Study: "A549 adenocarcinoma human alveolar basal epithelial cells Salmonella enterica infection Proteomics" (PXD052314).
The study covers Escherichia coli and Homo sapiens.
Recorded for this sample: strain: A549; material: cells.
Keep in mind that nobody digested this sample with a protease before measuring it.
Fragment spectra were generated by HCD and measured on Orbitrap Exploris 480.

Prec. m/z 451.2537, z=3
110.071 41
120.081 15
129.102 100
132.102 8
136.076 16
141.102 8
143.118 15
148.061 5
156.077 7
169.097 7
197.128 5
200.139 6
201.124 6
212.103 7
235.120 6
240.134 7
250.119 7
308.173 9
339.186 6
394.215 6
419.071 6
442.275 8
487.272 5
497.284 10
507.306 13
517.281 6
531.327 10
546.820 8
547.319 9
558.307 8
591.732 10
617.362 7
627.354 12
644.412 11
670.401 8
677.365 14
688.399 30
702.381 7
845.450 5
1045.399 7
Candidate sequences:
1) AKIGHPAPNFKAT, good, 90%
Calculated monoisotopic mass: 1350.7408 Da
Mass error: -1.1 ppm
Matched intensity: 26%
Backbone bonds with an ion: 4 of 12
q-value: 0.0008
Organism: Homo sapiens
Observed mass: 1350.739 Da
What each peak is: 677.365 [y6+] | 339.186 [y6++] | 845.450 [y8+] | 200.139 [b2+] | 507.306 [b5+] | 517.281 [b10++] | 308.173 [internal-IGH] | 558.307 [internal-PNFKA] | 110.071 [imm. H] | 120.081 [imm. F]